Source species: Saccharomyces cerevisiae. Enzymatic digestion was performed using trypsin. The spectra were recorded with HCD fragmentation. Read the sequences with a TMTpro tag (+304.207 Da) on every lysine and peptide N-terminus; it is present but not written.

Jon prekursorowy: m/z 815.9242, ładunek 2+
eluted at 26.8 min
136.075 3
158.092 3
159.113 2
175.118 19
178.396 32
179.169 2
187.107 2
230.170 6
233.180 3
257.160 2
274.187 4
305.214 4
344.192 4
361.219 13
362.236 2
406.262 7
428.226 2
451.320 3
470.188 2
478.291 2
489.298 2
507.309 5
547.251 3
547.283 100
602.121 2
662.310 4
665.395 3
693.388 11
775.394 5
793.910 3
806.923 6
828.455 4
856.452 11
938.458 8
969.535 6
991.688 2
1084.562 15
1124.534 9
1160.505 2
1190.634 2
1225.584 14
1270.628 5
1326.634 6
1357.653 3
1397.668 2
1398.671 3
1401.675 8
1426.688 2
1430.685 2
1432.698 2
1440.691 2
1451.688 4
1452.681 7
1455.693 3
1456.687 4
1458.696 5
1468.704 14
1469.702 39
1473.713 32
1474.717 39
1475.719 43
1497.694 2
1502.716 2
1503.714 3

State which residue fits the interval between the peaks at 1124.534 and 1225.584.
Observed 101.050, residue mass 101.048, matched to threonine (T).

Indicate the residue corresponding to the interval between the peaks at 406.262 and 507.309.
Subtraction gives 101.047, which matches the residue mass of threonine (T) (101.048).

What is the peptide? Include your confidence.
TTWYLDGESVR 99%

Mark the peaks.
136.075 immonium Y, 158.092 y1-NH3, 159.113 int. SV-CO, 175.118 y1, 187.107 int. SV, 257.160 y2-NH3, 274.187 y2, 305.214 cleaved tag, 344.192 y3-NH3, 361.219 y3, 406.262 b1, 489.298 b2-H2O, 507.309 b2, 547.283 y5, 662.310 y6, 665.395 a3, 693.388 b3, 775.394 y7, 806.923 precursor-H2O²⁺, 828.455 a4, 856.452 b4, 938.458 y8, 969.535 b5, 1084.562 b6, 1124.534 y9, 1225.584 y10, 1270.628 b8, 1357.653 b9

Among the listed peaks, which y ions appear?
y1, y2, y3, y5, y6, y7, y8, y9 and y10.

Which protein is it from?
Congo red hypersensitive protein 1 (CRH1, P53301), residues 187 to 197.

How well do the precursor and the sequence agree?
Calculated m/z 815.9234 implies an error of +0.9 ppm.

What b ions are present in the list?
b1, b2, b3, b4, b5, b6, b8 and b9.